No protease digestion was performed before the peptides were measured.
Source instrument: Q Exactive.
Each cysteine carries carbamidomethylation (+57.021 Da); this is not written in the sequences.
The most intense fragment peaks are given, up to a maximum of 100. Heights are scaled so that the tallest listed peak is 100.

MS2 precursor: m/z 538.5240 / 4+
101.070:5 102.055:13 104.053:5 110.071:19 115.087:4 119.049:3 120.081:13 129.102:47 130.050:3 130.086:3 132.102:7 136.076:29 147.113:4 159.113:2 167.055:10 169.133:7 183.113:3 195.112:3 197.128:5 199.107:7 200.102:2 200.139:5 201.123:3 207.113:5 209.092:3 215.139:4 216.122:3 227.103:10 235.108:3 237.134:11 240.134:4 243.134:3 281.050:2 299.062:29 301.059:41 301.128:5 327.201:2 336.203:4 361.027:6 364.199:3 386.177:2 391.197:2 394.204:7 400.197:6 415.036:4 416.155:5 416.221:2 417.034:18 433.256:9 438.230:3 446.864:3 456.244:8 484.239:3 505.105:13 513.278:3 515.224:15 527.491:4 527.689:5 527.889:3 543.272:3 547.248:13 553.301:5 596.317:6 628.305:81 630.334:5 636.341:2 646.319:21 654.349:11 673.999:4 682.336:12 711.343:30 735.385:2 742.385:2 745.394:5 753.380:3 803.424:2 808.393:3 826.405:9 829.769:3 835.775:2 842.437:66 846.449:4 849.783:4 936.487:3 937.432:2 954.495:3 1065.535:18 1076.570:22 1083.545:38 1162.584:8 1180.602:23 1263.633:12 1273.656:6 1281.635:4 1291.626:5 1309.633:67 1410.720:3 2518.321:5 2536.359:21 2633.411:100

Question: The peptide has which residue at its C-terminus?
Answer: L/I, that is, leucine or isoleucine.

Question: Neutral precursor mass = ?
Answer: The expression (m/z − 1.00728) × 4 evaluates to 2150.067 Da.

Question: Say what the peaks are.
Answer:
| m/z | ion |
|---|---|
| 132.102 | y1 +I |
| 547.248 | y4 +HYD |
| 646.319 | y5 +V |
| 745.394 | y6 +V |
| 842.437 | y7 +P |
| 243.134 | b2 +LE |
| 513.278 | b5 +RGG |
| 628.305 | b6 +D |
| 826.405 | b8 +PT |
| 954.495 | b9 +K |
| 1083.545 | b10 +E |
| 1180.602 | b11 +P |
| 394.204 | b11^3 |
| 1309.633 | b12 +E |
| 753.380 | b14^2 +PV |
| 673.999 | b18^3 |
| 364.199 | y6-H2O^2 |
| 808.393 | b8-H2O |
| 936.487 | b9-H2O |
| 1065.535 | b10-H2O |
| 1162.584 | b11-H2O |
| 1291.626 | b12-H2O |
| 215.139 | a2 |
| 1281.635 | a12 |
| 169.133 | PV-CO internal |
| 197.128 | PV internal |
| 199.107 | PT internal |
| 209.092 | EP-H2O internal |
| 227.103 | EP internal |
| 237.134 | VH internal |
| 301.128 | HY internal |
| 327.201 | PTK internal |
| 336.203 | VVH internal |
| 386.177 | RGGD internal |
| 400.197 | VHY internal |
| 416.155 | HYD internal |
| 433.256 | PVVH internal |
| 456.244 | PTKE internal |
| 484.239 | KEPE internal |
| 515.224 | VHYD internal |
| 553.301 | PTKEP internal |
| 596.317 | PVVHY internal |
| 682.336 | PTKEPE internal |
| 711.343 | PVVHYD internal |
| 102.055 | Imm-E |
| 110.071 | Imm-H |
| 136.076 | Imm-Y |

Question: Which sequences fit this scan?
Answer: LERGGDPTKEPEPVVHYDI
Confidence in the match: 0.99

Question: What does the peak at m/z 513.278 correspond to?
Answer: Peak at m/z 513.278, assigned b5: the first 5 residues (LERGG), charge 1+.

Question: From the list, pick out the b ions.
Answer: b2, b5, b6, b8, b9, b10, b11, b12, b14 and b18.